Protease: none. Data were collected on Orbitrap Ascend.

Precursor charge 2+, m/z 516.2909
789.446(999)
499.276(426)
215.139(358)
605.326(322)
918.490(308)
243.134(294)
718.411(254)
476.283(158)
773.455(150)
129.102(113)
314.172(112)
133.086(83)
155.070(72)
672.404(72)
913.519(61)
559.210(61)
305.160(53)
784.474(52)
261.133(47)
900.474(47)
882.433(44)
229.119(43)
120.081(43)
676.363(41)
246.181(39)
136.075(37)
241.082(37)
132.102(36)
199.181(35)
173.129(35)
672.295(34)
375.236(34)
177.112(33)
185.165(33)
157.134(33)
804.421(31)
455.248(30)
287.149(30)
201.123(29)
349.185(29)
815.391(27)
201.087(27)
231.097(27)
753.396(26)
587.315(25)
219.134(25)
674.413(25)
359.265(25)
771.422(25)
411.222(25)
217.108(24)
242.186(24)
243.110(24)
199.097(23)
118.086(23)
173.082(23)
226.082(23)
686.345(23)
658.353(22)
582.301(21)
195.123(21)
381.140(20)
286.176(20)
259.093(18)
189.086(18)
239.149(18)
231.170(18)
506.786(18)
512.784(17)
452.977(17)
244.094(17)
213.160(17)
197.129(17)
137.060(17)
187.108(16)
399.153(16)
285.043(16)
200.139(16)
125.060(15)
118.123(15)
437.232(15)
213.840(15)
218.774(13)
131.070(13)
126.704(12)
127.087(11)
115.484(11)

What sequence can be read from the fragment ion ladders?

From precursor m/z 516.2909 and charge 2+, the neutral mass comes to 1030.567 Da.

y series, reading in from the C-terminus, initial value water plus a proton (19.018):
y1 132.102: +113.084 = L/I
y3 375.236: +243.134 = a gap that may be D + K, or R + S (this step gives no order)
y4 476.283: +101.047 = T
y5 605.326: +129.043 = E
y6 718.411: +113.085 = L/I
y7 789.446: +71.035 = A
y8 918.490: +129.044 = E
Between the last y ion and the whole peptide (MH+): 113.08 = L/I

b series, N-terminal end first, starting from the mass of a proton (1.007):
b2 243.134: +242.127 = a gap that may be E + L/I, or K + N (this step gives no order)
b3 314.172: +71.038 = A
b(n) 900.474: +586.302 = residues not identified by this step
What remains between the final b ion and the whole peptide (MH+, less water)? 113.09 = L/I

These steps get as far as LEALET<243.134>L, leaving the gaps open. L stands for leucine or isoleucine, which have the same mass.

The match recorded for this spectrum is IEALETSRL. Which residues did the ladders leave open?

The gap of 243.134 is SR, calculated 243.133.
Peptide mass: 1030.566 Da (calculated).

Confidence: 0.98
Ion assignments: {"y1+": 132.102, "y3+": 375.236, "y4+": 476.283, "y5+": 605.326, "y6+": 718.411, "y7+": 789.446, "y8+": 918.490, "b2+": 243.134, "b3+": 314.172, "b8+": 900.474, "y5-H2O+": 587.315, "a2+": 215.139, "a3+": 286.176, "int TS": 189.086, "int EA": 201.087, "int ET": 231.097}